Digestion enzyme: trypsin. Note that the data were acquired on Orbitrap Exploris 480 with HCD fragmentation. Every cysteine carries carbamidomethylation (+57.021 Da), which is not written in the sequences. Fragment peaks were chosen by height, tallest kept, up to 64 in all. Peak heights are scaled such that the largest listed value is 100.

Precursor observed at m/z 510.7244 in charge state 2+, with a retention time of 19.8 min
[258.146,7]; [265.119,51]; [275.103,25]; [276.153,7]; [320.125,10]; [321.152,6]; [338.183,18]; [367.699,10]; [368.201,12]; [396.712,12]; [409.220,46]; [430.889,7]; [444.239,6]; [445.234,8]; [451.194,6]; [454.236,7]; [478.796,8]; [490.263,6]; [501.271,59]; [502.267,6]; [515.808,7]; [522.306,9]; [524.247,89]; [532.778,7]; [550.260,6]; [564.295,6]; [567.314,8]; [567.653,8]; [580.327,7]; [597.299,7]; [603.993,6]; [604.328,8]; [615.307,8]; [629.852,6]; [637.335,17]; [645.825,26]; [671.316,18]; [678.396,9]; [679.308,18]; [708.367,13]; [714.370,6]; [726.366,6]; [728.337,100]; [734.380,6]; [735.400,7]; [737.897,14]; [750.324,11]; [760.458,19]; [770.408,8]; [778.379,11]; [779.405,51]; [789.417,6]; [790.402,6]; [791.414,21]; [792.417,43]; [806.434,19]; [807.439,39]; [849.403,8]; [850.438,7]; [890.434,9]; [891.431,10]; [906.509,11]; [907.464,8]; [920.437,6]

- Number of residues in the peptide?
  The peptide is 8 residues long.

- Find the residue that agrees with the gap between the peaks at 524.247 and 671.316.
  The two peaks differ by 147.069; this matches phenylalanine (F), residue mass 147.068.

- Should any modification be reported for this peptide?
  No modification to report.

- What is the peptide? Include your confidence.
  EYGFDAYR
Estimated confidence: high

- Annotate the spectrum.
  a2 at 265.119; b2-H2O at 275.103; GFD internal at 320.125; y2-NH3 at 321.152; y2 at 338.183; y3 at 409.220; y4 at 524.247; y5 at 671.316; y6 at 728.337

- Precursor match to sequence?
  The calculated value is m/z 510.7247, and the resulting error is -0.6 ppm.

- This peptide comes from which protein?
  Peptidase, M3 (Thimet oligopeptidase) family (MXAN_7104, Q1CWK6), residues 631 to 638.

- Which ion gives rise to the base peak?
  m/z 728.337 = y6; the last 6 residues (GFDAYR), charge 1+.

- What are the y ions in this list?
  y2, y3, y4, y5 and y6.